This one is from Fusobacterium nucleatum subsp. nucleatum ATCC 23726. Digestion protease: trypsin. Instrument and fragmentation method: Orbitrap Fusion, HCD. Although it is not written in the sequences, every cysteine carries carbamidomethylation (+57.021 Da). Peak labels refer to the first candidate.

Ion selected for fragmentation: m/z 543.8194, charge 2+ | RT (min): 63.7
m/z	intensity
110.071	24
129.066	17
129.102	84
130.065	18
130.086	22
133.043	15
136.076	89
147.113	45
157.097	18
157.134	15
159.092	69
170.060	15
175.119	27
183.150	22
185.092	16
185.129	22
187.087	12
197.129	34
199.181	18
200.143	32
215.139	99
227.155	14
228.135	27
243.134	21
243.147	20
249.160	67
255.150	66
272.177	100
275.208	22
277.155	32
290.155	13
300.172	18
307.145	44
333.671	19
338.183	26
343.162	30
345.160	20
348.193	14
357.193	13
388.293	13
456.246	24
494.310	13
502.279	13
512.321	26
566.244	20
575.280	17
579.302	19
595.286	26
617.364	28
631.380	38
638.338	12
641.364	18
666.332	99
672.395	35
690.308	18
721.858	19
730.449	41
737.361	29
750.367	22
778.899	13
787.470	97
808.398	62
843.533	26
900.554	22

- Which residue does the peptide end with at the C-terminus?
  Lysine, symbol K.

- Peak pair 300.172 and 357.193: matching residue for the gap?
  Spacing 57.021 -> glycine (G), residue mass 57.021.

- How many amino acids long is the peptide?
  The peptide has 10 residues.

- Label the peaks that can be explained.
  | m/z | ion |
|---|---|
| 272.177 | a2+ |
| 787.470 | y8+ |
| 129.102 | y1-H2O+ |
| 159.092 | immonium W |
| 147.113 | y1+ |
| 730.449 | y7+ |
| 631.380 | y6+ |
| 900.554 | y9+ |
| 130.086 | y1-NH3+ |
| 243.147 | int. GGK |
| 300.172 | b2+ |
| 357.193 | b3+ |

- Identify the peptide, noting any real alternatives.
  WLGVGGKLEK
Assignment confidence: almost certain, 99%
Probable second peptide in the scan: LYAAAGAEYR (2+), giving y1+ 175.119, b2+ 277.155, y2+ 338.183, b3+ 348.193, y5+ 595.286, y7+ 737.361, y8+ 808.398